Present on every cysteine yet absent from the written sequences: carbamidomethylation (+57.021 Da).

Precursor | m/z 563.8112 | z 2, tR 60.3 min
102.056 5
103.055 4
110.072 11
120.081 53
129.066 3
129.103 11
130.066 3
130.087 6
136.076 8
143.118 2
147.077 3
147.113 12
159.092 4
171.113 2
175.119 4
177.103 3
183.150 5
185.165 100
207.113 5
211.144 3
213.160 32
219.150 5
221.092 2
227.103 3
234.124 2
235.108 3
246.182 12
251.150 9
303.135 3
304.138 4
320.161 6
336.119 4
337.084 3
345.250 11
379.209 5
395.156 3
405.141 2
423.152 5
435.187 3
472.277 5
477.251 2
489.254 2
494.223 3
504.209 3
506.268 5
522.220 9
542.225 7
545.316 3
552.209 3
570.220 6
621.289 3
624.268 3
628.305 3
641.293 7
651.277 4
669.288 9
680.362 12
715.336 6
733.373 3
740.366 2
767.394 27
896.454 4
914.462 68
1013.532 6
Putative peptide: LVFSDGYVVK (confidence 99%)
Mods: none
Elemental formula: C54H83N11O15
Monoisotopic mass: 1125.6070 Da
Precursor error: +0.7 ppm
Measured neutral mass: 1125.608 Da
Peak labels:
mz,ion
120.081,Imm-F
129.103,y1-H2O
130.087,y1-NH3
136.076,Imm-Y
147.113,y1
185.165,a2
207.113,int. FS-CO
213.160,b2
221.092,int. GY
235.108,int. FS
246.182,y2
320.161,int. GYV
336.119,int. DGY
345.250,y3
423.152,int. SDGY
435.187,int. DGYV
680.362,y6
767.394,y7
896.454,y8-H2O
914.462,y8
1013.532,y9

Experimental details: The biological material was derived from Homo sapiens. The sample: material: bladder tissue; method: LC-MS/MS, Q Exactive HF. MS2 fragmentation method: HCD.